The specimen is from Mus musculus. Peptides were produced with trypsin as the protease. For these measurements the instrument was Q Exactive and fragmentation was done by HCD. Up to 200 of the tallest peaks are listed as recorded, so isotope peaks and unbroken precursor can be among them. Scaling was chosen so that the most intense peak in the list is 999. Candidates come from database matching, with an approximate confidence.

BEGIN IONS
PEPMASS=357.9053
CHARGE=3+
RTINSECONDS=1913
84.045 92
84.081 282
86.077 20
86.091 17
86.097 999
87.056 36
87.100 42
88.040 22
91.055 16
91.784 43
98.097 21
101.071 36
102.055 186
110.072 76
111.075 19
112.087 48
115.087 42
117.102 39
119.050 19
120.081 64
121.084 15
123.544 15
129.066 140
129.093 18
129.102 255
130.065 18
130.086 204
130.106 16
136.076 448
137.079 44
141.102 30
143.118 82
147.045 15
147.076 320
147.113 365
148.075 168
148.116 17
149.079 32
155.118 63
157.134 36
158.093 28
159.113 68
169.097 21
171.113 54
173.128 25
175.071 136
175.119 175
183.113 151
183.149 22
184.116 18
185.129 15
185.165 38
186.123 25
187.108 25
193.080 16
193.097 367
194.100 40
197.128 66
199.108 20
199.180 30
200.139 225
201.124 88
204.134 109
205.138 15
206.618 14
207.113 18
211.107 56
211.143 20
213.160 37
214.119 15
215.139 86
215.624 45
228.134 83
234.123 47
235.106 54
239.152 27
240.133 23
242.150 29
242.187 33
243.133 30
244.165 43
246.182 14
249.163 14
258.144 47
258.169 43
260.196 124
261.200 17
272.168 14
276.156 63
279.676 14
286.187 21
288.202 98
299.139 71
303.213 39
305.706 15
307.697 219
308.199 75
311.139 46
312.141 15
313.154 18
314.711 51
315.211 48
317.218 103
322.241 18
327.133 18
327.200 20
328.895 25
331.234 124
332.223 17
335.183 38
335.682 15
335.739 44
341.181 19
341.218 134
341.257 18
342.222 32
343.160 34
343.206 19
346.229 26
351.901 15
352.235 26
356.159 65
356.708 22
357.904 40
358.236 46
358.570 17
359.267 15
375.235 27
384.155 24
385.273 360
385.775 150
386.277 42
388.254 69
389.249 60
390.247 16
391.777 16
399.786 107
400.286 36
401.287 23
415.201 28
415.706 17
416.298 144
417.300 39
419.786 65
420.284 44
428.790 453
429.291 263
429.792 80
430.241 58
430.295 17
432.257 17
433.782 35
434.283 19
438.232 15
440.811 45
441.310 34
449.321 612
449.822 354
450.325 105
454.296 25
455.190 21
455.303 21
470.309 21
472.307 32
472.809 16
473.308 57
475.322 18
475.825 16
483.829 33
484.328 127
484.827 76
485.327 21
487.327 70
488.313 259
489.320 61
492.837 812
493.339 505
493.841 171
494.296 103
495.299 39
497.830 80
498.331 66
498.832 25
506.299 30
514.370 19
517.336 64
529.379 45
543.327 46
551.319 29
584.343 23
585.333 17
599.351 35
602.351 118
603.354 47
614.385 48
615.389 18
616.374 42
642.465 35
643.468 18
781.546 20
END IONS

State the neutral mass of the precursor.
Computed: 1070.694 Da. Method: (m/z − 1.00728) × 3.

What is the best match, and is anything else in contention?
SSVRLLIRK
Chance of being right: 0.99

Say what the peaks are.
- immonium K-NH3, 84.081
- immonium L/I, 86.097
- immonium L/I iso1, 87.100
- immonium R-NH3, 112.087
- y_1-H2O, 129.102
- y_1-NH3, 130.086
- y_1-H2O iso1, 130.106
- a_2, 147.076
- y_1, 147.113
- y_1 iso1, 148.116
- b_2, 175.071
- y_3-NH3(2+), 200.139
- b_4-H2O(2+), 206.618
- b_4-NH3(2+), 207.113
- b_4(2+), 215.624
- b_5(2+), 272.168
- y_2-NH3, 286.187
- y_2, 303.213
- y_8(3+), 328.895
- internal SVR, 343.206
- prec-H2O(3+), 351.901
- prec(3+), 357.904
- prec(3+) iso1, 358.236
- prec(3+) iso2, 358.570
- y_6(2+), 399.786
- y_6(2+) iso1, 400.286
- y_3, 416.298
- y_3 iso1, 417.300
- b_4, 430.241
- y_7-NH3(2+), 440.811
- y_7-NH3(2+) iso1, 441.310
- y_7(2+), 449.321
- y_7(2+) iso1, 449.822
- y_7(2+) iso2, 450.325
- b_8-H2O(2+), 454.296
- y_8-H2O(2+), 483.829
- y_8-NH3(2+), 484.328
- y_8-NH3(2+) iso1, 484.827
- y_8-NH3(2+) iso2, 485.327
- y_8(2+), 492.837
- y_8(2+) iso1, 493.339
- y_8(2+) iso2, 493.841
- y_4, 529.379
- b_5, 543.327
- y_5, 642.465
- y_5 iso1, 643.468
- y_6-NH3, 781.546